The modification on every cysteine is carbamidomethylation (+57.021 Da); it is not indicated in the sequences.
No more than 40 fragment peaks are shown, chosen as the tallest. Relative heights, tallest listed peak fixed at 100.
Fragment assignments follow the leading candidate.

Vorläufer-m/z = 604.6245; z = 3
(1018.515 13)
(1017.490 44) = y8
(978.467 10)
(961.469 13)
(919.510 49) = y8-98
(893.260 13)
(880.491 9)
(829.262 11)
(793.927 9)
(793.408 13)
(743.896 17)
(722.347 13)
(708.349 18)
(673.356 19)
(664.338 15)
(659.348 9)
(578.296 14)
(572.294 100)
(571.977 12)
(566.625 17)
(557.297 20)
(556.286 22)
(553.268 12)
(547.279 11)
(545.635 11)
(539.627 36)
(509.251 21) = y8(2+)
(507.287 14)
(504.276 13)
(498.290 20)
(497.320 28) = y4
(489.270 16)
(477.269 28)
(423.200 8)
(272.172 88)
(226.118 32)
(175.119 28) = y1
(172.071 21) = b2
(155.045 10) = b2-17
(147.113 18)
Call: GNAGGGGPQVPQQS[Phospho]PPKR - 60%
Measured neutral mass: 1810.852 Da

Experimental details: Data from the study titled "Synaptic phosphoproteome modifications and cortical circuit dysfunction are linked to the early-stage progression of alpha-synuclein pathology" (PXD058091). The specimen is from Mus musculus. Conditions of this sample: strain: C57; material: sensorimotor cortex homogenate; treatment: monomeric alpha-synuclein (control); time: 3 months post-injection; extract: phosphopeptide enrichment (PolyMAC). Proteins were subjected to digestion with trypsin. Instrument = Orbitrap Fusion Lumos; fragmentation = HCD.